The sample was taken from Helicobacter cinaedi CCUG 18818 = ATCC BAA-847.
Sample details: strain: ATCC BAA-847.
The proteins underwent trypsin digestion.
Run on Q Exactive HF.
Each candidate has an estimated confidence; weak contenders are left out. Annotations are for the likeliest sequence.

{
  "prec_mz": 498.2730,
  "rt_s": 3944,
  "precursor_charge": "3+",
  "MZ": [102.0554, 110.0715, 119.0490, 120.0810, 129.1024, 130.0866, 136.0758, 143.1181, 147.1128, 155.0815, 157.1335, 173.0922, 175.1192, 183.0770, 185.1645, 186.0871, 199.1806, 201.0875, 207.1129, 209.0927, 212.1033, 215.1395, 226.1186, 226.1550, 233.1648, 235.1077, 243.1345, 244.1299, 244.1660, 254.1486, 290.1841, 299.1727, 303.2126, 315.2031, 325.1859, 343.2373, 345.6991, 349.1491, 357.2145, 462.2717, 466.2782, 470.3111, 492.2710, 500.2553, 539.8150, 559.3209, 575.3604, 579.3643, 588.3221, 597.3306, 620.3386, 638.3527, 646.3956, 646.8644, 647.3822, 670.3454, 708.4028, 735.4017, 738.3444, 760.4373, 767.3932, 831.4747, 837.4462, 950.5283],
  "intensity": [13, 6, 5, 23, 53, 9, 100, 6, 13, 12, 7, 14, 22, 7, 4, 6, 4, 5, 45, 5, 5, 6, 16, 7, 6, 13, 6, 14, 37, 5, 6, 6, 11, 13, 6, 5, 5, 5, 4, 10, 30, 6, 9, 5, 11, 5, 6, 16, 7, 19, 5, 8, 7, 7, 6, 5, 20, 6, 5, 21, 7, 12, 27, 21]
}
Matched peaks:
  102.0554 a1+
  136.0758 imm Y
  173.0922 a2+
  175.1192 y1+
  183.0770 b2-H2O+
  201.0875 b2+
  215.1395 internal LE-CO
  243.1345 internal LE
  244.1299 internal DK
  290.1841 y4++
  303.2126 y2+
  345.6991 y5-H2O++
  357.2145 internal DKL
  466.2782 y3+
  492.2710 precursor-H2O+++
  539.8150 y8++
  579.3643 y4+
  588.3221 y9-H2O++
  597.3306 y9++
  638.3527 b6-H2O+
  646.8644 y10++
  708.4028 y5+
  767.3932 b7-H2O+
  837.4462 y6+
  950.5283 y7+
Proposed peptide: EAVDKLEELYKR, 0.99
Calculated monoisotopic mass: 1491.7933 Da | From protein: Fumarate reductase flavoprotein subunit (frdA, A0AAI8MPC7) | Taxon: Helicobacter cinaedi | Measured neutral mass: 1491.797 Da | Order not fixed by the main ion series: E1-A2